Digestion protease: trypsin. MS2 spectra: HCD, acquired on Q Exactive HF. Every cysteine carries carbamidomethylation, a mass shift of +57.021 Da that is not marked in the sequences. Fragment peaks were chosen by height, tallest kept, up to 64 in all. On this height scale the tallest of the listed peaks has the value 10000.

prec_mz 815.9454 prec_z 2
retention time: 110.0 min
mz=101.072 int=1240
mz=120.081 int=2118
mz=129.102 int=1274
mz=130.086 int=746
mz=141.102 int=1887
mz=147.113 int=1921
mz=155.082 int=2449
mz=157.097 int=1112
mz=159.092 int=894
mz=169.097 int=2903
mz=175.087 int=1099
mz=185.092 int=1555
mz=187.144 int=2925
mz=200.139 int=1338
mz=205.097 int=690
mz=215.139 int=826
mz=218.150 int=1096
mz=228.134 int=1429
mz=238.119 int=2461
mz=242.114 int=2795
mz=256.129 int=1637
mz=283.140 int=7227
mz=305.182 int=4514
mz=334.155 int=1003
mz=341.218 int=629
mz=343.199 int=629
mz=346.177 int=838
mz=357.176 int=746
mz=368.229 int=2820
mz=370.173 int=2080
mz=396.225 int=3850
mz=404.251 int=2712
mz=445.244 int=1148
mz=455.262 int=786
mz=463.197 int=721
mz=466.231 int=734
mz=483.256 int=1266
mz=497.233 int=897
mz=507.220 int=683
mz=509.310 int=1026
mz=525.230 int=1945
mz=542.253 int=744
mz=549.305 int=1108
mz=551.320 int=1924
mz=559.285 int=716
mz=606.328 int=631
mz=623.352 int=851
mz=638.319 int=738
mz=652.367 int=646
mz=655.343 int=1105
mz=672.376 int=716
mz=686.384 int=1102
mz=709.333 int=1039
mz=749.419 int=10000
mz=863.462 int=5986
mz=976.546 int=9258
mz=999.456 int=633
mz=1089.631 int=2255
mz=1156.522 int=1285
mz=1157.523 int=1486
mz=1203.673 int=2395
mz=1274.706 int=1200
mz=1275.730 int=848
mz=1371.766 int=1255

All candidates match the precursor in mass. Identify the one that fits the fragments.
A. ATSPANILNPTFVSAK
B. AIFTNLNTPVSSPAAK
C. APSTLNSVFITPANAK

Pick A, ATSPANILNPTFVSAK.

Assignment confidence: very strong
Interpreted peaks:
120.081  imm(F)
129.102  y1-H2O
130.086  y1-NH3
141.102  internal PA-CO
147.113  y1
155.082  b2-H2O
157.097  internal SP-CO
169.097  internal PA
185.092  internal SP
200.139  y2-H2O
218.150  y2
228.134  internal NI
238.119  internal SPA-H2O
242.114  b3-H2O
256.129  internal SPA
283.140  internal PAN
305.182  y3
341.218  internal NIL
346.177  internal PTF
357.176  b4
370.173  internal SPAN
396.225  internal PANI
404.251  y4
445.244  internal PTFV
455.262  internal NILN
509.310  internal PANIL
525.230  b6-NH3
542.253  b6
551.320  y5
623.352  internal PANILN
638.319  b7-NH3
652.367  y6
655.343  b7
686.384  y13(2+)
749.419  y7
863.462  y8
976.546  y9
1089.631  y10
1203.673  y11
1274.706  y12
1371.766  y13